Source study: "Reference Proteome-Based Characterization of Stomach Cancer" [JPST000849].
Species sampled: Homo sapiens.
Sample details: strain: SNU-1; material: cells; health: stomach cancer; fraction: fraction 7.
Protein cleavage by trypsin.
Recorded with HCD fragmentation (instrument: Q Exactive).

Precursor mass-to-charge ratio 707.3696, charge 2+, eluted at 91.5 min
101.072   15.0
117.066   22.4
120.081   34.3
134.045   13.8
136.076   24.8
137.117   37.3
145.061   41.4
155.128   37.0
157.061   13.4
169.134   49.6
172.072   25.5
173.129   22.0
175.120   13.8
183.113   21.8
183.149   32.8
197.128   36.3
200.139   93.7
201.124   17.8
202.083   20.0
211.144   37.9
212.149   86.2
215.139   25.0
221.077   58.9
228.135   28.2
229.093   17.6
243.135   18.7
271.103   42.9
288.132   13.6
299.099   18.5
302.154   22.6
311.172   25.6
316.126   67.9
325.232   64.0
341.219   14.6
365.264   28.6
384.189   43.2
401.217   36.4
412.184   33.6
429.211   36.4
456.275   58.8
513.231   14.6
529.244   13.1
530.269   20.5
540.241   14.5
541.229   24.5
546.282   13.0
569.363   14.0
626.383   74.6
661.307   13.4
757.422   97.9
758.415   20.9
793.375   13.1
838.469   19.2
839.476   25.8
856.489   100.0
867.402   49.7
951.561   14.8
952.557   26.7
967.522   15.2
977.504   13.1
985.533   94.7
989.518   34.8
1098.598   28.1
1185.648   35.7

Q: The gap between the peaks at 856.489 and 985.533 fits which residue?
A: The gap amounts to 129.044; the matching residue is glutamate (E) at residue mass 129.043.

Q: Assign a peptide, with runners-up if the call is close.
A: SGGNLEVMGLMLGK(+8)
Confidence: 99%

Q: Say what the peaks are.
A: a2+ = 117.066, y1-H2O+ = 137.117, b2+ = 145.061, y1+ = 155.128, internal GN = 172.072, internal NL-CO = 200.139, b3+ = 202.083, y2+ = 212.149, internal LE-CO = 215.139, internal NL = 228.135, internal GGN = 229.093, internal LE = 243.135, a4+ = 288.132, b4-NH3+ = 299.099, internal MGL = 302.154, b4+ = 316.126, y3+ = 325.232, a5+ = 401.217, b5-NH3+ = 412.184, b5+ = 429.211, y4+ = 456.275, b6-H2O+ = 540.241, b6-NH3+ = 541.229, y5+ = 569.363, y6+ = 626.383, y7+ = 757.422, y8+ = 856.489, y9-H2O+ = 967.522, y9+ = 985.533

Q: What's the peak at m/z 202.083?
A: mz=202.083; ion=b3+; description=the first 3 residues (SGG), charge 1+